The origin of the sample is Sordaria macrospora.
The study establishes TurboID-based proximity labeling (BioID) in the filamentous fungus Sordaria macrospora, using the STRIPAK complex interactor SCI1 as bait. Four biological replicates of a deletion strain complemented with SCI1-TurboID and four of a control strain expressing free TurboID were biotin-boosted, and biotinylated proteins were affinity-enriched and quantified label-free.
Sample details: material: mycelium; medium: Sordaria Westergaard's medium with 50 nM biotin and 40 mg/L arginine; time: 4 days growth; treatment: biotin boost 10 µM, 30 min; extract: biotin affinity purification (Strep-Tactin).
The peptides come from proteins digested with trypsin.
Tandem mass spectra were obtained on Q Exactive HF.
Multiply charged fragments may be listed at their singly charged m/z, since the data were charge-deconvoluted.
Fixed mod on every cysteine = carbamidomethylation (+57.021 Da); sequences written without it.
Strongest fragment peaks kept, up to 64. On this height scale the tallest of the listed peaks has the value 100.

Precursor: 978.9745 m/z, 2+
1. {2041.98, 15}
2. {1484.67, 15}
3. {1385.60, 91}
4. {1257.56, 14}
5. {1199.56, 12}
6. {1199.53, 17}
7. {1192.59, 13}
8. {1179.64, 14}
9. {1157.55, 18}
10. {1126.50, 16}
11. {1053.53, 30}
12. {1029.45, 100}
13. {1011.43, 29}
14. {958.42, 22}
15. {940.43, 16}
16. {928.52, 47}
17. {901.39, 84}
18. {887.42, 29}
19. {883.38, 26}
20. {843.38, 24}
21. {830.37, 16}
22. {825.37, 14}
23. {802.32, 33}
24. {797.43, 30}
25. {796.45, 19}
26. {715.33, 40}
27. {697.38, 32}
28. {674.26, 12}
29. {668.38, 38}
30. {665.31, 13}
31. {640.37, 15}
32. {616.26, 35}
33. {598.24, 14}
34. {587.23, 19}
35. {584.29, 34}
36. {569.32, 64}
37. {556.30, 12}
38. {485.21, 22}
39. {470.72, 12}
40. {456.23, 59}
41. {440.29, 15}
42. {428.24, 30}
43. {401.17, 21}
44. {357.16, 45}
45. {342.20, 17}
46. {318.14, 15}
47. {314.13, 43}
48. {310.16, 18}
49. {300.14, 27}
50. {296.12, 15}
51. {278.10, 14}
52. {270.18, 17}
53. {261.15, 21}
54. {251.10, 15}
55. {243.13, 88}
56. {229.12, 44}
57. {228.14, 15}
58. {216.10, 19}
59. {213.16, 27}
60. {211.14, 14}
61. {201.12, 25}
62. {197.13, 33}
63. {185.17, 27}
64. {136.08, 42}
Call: ADPTDSSQVGAPMAGVLVEL (confident)
Modifications: none | Calculated monoisotopic mass: 1955.9510 Da | Mass error: -8.5 ppm | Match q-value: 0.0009 | Neutral mass: 1955.934 Da | Specificity: one end was not made by the enzyme | Stretches of unproven order: A1-S6, A14-G15, L17-V18, E19-L20
Assignments:
| m/z | ion |
|---|---|
| 228.14 | int. VGA |
| 243.13 | y2-18 |
| 261.15 | y2 |
| 270.18 | int. GVL |
| 296.12 | int. DPT-18 |
| 300.14 | int. APM |
| 314.13 | int. DPT |
| 342.20 | y3-18 |
| 357.16 | int. GAPM |
| 401.17 | int. PTDS |
| 456.23 | int. PMAGV |
| 569.32 | int. PMAGVL |
| 587.23 | b6 |
| 616.26 | int. PTDSSQ |
| 674.26 | b7 |
| 802.32 | b8 |
| 883.38 | b9-18 |
| 901.39 | b9 |
| 928.52 | y9 |
| 958.42 | b10 |
| 1011.43 | b11-18 |
| 1029.45 | b11 |
| 1126.50 | b12 |
| 1257.56 | b13 |
| 1385.60 | b15 |
| 1484.67 | b16 |